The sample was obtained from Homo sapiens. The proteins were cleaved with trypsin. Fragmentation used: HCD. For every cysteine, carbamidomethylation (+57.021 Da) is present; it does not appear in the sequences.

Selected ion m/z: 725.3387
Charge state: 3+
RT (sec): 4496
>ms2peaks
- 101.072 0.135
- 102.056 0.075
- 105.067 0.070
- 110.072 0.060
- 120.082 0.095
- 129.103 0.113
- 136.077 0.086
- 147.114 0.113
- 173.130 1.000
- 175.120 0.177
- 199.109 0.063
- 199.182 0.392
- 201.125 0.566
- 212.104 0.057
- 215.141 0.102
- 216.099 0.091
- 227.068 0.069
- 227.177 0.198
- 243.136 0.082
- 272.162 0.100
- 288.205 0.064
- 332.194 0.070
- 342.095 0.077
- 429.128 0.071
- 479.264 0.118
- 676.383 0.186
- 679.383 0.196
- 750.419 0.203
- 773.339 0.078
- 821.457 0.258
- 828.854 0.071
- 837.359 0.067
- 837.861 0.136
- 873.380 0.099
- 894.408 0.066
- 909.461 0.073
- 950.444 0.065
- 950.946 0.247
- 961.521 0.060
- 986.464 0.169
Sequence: EDDSSASTSQ(deam)STRAASIFGGAK (0.70); alternatively EDDSSASTSQSTRAASIFGGAK via the M+1 peak (0.15)
The 1 Da shift has two readings: isotope or deamidation.
Protein match: Eukaryotic translation initiation factor 4B (EIF4B, P23588); Taxon: Homo sapiens; Neutral mass: 2172.994 Da
Assigned peaks, taking the likeliest candidate: 102.056 = a1 | 120.082 = immonium F | 129.103 = y1-H2O | 147.114 = y1 | 201.125 = y2-NH3 | 227.068 = b2-H2O | 272.162 = internal ASI | 332.194 = y4 | 342.095 = b3-H2O | 429.128 = b4-H2O | 479.264 = y5 | 679.383 = y7 | 750.419 = y8 | 821.457 = y9